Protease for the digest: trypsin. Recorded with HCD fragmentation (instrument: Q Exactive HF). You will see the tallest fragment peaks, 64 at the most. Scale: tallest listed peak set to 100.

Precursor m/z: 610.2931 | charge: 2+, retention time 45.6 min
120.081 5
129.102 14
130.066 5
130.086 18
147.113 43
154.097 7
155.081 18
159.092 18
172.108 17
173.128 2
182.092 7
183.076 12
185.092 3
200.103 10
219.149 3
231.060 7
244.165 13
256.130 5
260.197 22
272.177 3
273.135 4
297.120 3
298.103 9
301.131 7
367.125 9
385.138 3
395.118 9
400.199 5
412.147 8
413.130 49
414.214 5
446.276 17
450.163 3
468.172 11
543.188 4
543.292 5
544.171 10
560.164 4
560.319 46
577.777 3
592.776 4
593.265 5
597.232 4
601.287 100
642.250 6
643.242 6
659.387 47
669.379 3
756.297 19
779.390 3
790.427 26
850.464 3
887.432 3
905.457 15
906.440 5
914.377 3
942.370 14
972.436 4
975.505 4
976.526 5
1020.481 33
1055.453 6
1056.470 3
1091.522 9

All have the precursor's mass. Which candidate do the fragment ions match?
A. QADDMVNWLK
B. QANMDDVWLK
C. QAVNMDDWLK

QADDMVNWLK, choice A.

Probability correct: 99%
Marked peaks:
m/z 129.102: y1-H2O
m/z 130.086: y1-NH3
m/z 147.113: y1
m/z 159.092: immonium W
m/z 172.108: a2
m/z 182.092: b2-H2O
m/z 183.076: b2-NH3
m/z 200.103: b2
m/z 231.060: internal DD
m/z 260.197: y2
m/z 273.135: internal NW-CO
m/z 297.120: b3-H2O
m/z 298.103: b3-NH3
m/z 301.131: internal NW
m/z 400.199: internal VNW
m/z 412.147: b4-H2O
m/z 413.130: b4-NH3
m/z 414.214: internal NWL
m/z 446.276: y3
m/z 543.188: b5-H2O
m/z 543.292: y4-NH3
m/z 544.171: b5-NH3
m/z 560.319: y4
m/z 601.287: parent-H2O^2
m/z 642.250: b6-H2O
m/z 643.242: b6-NH3
m/z 659.387: y5
m/z 756.297: b7-H2O
m/z 790.427: y6
m/z 905.457: y7
m/z 942.370: b8-H2O
m/z 1020.481: y8
m/z 1055.453: b9-H2O
m/z 1091.522: y9